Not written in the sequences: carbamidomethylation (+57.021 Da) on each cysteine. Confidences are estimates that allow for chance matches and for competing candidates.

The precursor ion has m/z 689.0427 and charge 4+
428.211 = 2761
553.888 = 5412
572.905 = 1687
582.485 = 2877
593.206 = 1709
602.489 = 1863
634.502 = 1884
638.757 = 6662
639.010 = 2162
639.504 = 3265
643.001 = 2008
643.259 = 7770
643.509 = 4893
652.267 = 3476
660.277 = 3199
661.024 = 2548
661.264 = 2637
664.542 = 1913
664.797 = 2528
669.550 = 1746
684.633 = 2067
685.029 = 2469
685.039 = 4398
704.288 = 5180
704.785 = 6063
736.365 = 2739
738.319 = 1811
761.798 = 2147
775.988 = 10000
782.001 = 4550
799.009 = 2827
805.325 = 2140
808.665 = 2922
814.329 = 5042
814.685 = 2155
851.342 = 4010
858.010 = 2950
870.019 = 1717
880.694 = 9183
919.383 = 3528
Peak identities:
y10 2+ 704.288
y11 2+ +D 761.798
y12 3+ +H 553.888
y17 3+ 775.988
y18 3+ +D 814.329
y20 3+ +AQ 880.694
b4 428.211
b11-H2O 2+ 664.797
precursor-H3PO4 4+ 664.542
y10 2+ iso1 704.785
Proposed peptide: LAQDPY[+79.9663]RLGHDPY[+79.9663]RLGHDAY[+79.9663]R
Probability correct: 0.50

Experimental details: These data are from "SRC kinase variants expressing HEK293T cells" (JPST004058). organism=Homo sapiens. Recorded for this sample: strain: HEK293T; material: cell lysate; extract: TiO2 phosphopeptide enrichment. The sample was digested using trypsin.